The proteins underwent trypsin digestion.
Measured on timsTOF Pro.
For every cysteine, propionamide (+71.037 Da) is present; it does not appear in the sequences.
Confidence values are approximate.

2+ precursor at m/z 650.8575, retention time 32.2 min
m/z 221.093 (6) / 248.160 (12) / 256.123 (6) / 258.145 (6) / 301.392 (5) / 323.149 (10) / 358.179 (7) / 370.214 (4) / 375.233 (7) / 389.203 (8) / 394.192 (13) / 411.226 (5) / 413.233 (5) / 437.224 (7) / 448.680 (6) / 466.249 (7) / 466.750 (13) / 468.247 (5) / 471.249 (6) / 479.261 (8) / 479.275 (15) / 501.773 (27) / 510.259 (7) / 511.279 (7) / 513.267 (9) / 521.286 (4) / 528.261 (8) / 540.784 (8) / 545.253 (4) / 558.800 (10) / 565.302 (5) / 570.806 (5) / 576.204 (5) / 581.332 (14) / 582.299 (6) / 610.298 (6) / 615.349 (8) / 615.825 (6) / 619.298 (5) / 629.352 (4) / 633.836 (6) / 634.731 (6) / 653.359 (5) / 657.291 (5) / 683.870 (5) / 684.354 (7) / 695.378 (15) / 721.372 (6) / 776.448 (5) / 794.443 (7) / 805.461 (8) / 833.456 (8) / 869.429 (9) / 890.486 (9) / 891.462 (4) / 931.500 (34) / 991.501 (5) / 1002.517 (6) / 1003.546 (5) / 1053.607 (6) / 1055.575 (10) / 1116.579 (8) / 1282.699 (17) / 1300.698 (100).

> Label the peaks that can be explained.
248.16 -> y2, 323.15 -> int NAH, 370.21 -> b4, 394.19 -> y3-NH3, 411.23 -> y3, 466.25 -> y8++, 468.25 -> y4, 501.77 -> y9++, 558.80 -> y10++, 581.33 -> y5, 695.38 -> y6, 794.44 -> y7, 833.46 -> b8, 890.49 -> b9, 931.50 -> y8, 1116.58 -> y10, 1300.70 -> precursor

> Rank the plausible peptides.
1. AINAHVNLGYTK, probability 99%

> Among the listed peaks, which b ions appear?
b4, b8 and b9.

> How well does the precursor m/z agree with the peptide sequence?
Theoretical m/z = 650.8540, thus error = +5.3 ppm.

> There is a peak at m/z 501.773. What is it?
The signal at m/z 501.773 is annotated y9++: the last 9 residues (AHVNLGYTK), charge 2+.